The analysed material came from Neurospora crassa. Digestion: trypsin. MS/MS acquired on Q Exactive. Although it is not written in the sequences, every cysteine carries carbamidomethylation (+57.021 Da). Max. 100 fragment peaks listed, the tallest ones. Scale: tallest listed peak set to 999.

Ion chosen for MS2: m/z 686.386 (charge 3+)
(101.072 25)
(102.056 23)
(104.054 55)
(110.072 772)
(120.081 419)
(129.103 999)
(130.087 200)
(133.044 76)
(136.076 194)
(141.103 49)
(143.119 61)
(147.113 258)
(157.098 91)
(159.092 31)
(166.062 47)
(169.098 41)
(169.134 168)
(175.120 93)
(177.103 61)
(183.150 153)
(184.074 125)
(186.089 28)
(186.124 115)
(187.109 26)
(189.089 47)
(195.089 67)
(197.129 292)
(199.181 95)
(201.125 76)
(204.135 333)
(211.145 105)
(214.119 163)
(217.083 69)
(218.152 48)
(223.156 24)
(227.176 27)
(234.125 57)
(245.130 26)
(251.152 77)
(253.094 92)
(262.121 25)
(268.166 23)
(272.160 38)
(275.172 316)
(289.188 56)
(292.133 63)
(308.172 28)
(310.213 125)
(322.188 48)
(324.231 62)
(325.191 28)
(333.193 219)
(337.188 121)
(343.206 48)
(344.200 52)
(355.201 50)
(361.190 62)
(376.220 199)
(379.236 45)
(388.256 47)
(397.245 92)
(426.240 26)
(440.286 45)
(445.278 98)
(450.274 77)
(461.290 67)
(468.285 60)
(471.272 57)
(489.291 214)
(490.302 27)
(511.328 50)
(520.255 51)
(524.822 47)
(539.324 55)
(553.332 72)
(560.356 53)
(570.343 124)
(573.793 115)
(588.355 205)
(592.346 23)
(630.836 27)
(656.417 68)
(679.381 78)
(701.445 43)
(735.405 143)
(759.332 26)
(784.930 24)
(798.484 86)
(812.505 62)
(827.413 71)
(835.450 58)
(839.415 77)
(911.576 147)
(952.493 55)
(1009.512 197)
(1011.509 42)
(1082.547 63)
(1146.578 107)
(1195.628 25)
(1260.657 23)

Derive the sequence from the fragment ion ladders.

Precursor neutral mass is 2056.136 Da (m/z 686.386, charge state 3+).

Reading the y ions from the C-terminus, with water plus a proton (19.018) as the start:
y1 147.113: +128.095 = K
y2 204.135: +57.022 = G
y3 275.172: +71.037 = A
y4 388.256: +113.084 = L/I
y5 445.278: +57.022 = G
y6 592.346: +147.068 = F
y7 679.381: +87.035 = S
y8 839.415: +160.034 = C(+57.02)
y9 952.493: +113.078 = L/I
y10 1009.512: +57.019 = G
y11 1146.578: +137.066 = H
Gap from the last y ion to MH+: 910.57 = a gap of unknown composition

b ladder, starting at 1.007 for a proton, read from the N-terminus:
b(n) 157.098: +156.091 = a gap that fits R, or G + V (order open)
b(n) 214.119: +57.021 = G
b(n) 361.190: +147.071 = F
b(n) 489.291: +128.101 = K
b(n) 588.355: +99.064 = V
b(n) 798.484: +210.129 = a gap that fits L/I + P (order open)
b(n) 911.576: +113.092 = L/I

Sequence with mass gaps: <gap 156.091>GFKV<gap 210.129>LHGLCSFGLAGK. Mass does not tell L from I, so L stands for either.

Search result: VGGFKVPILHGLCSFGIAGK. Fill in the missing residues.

VG weighs 156.090, for the gap of 156.091.
PI weighs 210.137, for the gap of 210.129.
The peptide's calculated mass is 2056.129 Da.

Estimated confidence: firm
Marked peaks: 129.10 a2 | 110.07 H immonium | 120.08 F immonium | 204.14 y2 | 275.17 y3 | 197.13 int. VP | 147.11 y1 | 333.19 a4 | 489.29 b5 | 588.36 b6 | 130.09 y1-NH3 | 1009.51 y10 | 169.13 int. VP-CO | 214.12 b3 | 183.15 int. PI-CO | 911.58 b9 | 735.41 y14++ | 310.21 int. VPI | 570.34 b6-H2O | 186.12 a3 | 573.79 y11++ | 1146.58 y11 | 211.15 int. PI | 445.28 y5 | 199.18 int. IL-CO | 157.10 b2 | 798.48 b8 | 679.38 y7 | 839.42 y8 | 251.15 int. LH | 133.04 C(cam) immonium | 553.33 b11++ | 195.09 int. HG | 461.29 a5 | 361.19 b4 | 324.23 int. PIL | 835.45 b16++ | 471.27 b5-H2O | 952.49 y9 | 560.36 a6 | 343.21 b7++ | 388.26 y4 | 524.82 b10++ | 308.17 int. LHG | 227.18 int. IL | 187.11 y2-NH3 | 262.12 int. GGF | 223.16 int. LH-CO | 784.93 y15++ | 592.35 y6